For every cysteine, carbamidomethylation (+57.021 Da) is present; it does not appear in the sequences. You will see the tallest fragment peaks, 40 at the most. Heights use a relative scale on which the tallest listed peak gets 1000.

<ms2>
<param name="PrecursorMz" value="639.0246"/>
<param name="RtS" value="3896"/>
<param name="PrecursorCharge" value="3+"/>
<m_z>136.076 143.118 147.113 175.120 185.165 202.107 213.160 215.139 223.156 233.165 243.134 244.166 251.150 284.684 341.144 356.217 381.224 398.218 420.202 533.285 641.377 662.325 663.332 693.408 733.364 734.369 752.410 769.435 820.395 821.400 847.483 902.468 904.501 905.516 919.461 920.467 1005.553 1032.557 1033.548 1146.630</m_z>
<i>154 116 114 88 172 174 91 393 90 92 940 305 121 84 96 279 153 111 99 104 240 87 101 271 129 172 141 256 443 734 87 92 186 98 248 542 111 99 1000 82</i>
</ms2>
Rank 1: IYRIFPGGEIQFLHPK
Match probability: 99%
PTMs: none
Calculated monoisotopic mass: 1914.0516 Da
Precursor error: +0.2 ppm
Intensity explained: 37%
Cleavages seen: 9 of 15
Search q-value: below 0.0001
Source protein: Photosystem I reaction center subunit II (psaD, D1J785)
Residues: 83-98
Neutral mass: 1914.052 Da
Fragment ions:
- 147.113: y1+ +K
- 244.166: y2+ +P
- 381.224: y3+ +H
- 641.377: y5+ +FL
- 769.435: y6+ +Q
- 693.408: b5+
- 847.483: b7+ +PG
- 904.501: b8+ +G
- 1033.548: b9+ +E
- 1146.630: b10+ +I
- 752.410: y6-NH3+
- 1005.553: a9+
- 341.144: internal-PGGE
- 398.218: internal-FLH
- 136.076: immonium Y
Probable co-eluting peptide: LEIVSAELGGMR (2+), giving y1+ 175.120, b2+ 243.134, b3+ 356.217, y4+ 420.202, y5+ 533.285, y6+ 662.325, y7+ 733.364, y8+ 820.395, y9+ 919.461, y10+ 1032.557

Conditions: The specimen is from Ectocarpus siliculosus. The sample: strain: Ec32; material: histones from isolated nuclei; extract: acid-extracted histones, SDS-PAGE gel band, protease digest. Enzyme used for proteolysis: trypsin. Setup: Q Exactive HF-X, HCD.